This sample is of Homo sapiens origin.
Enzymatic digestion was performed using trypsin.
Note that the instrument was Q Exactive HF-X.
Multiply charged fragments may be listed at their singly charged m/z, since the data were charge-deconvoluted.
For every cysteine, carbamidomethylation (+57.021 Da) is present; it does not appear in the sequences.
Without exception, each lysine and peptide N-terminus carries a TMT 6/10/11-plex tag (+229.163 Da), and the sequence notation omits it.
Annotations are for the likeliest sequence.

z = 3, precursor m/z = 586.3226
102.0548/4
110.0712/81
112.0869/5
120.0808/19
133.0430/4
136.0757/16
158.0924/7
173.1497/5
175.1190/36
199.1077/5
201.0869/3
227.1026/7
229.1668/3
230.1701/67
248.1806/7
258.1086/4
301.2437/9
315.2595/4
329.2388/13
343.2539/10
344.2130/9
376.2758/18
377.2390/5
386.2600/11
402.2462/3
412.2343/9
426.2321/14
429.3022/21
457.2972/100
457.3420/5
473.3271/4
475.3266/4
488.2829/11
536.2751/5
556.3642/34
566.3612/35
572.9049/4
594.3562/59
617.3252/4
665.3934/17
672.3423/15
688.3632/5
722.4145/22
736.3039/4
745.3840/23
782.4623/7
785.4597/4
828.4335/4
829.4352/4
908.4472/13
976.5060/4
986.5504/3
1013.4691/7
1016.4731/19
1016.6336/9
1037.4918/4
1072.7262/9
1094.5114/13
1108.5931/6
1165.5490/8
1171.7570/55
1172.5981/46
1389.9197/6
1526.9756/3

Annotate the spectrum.
| m/z | ion |
|---|---|
| 102.0548 | imm(E) |
| 110.0712 | imm(H) |
| 112.0869 | imm(R-NH3) |
| 120.0808 | imm(F) |
| 158.0924 | y_1-NH3 |
| 175.1190 | y_1 |
| 230.1701 | whole tag |
| 344.2130 | b_1 |
| 429.3022 | a_2 |
| 457.2972 | b_2 |
| 556.3642 | b_3 |
| 672.3423 | y_6 |
| 782.4623 | b_5 |
| 828.4335 | y_8 |
| 829.4352 | y_8 M+1 |
| 986.5504 | b_7 |

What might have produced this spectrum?
#1 NLVPEFGVSSSHVR - confident

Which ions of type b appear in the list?
b1, b2, b3, b5 and b7.